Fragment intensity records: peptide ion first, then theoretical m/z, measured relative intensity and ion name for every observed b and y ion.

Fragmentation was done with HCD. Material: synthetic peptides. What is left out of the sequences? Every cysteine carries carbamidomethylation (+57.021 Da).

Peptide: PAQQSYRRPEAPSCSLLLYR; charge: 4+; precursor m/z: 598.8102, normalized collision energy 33
169.097 -- 12 = b2,
175.119 -- 36 = y1,
282.679 -- 6 = y4²⁺,
338.182 -- 27 = y2,
451.266 -- 69 = y3,
490.248 -- 13 = b13³⁺,
564.350 -- 100 = y4,
590.313 -- 25 = y10²⁺,
607.307 -- 13 = b10²⁺,
642.826 -- 17 = b11²⁺,
677.434 -- 18 = y5,
703.361 -- 9 = y12²⁺,
734.868 -- 26 = b13²⁺,
742.048 -- 19 = y18³⁺,
764.466 -- 18 = y6,
765.727 -- 20 = y19³⁺,
814.884 -- 17 = b14²⁺,
858.400 -- 44 = b15²⁺,
914.942 -- 24 = b16²⁺,
971.484 -- 13 = b17²⁺

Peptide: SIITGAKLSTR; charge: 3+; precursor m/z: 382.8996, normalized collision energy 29
175.119 -- 14 = y1,
201.123 -- 22 = b2,
276.167 -- 2 = y2,
302.692 -- 8 = y5²⁺,
338.211 -- 6 = y6²⁺,
363.199 -- 25 = y3,
366.722 -- 28 = y7²⁺,
417.246 -- 100 = y8²⁺,
473.788 -- 47 = y9²⁺,
476.283 -- 39 = y4,
604.378 -- 21 = y5,
675.415 -- 8 = y6,
732.436 -- 47 = y7,
833.484 -- 29 = y8

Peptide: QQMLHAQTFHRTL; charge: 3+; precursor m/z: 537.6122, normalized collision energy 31
132.102 -- 3 = y1,
233.150 -- 4 = y2,
257.124 -- 8 = b2,
263.658 -- 15 = y4²⁺,
337.193 -- 9 = y5²⁺,
355.176 -- 4 = b6²⁺,
387.716 -- 7 = y6²⁺,
388.165 -- 1 = b3,
389.251 -- 22 = y3,
487.264 -- 36 = y8²⁺,
501.249 -- 1 = b4,
526.310 -- 47 = y4,
555.794 -- 100 = y9²⁺,
612.336 -- 36 = y10²⁺,
638.308 -- 2 = b5,
673.378 -- 39 = y5,
677.856 -- 55 = y11²⁺,
709.345 -- 8 = b6,
740.367 -- 1 = b12²⁺,
741.885 -- 7 = y12²⁺,
774.426 -- 54 = y6,
902.484 -- 31 = y7,
973.521 -- 31 = y8,
1110.580 -- 3 = y9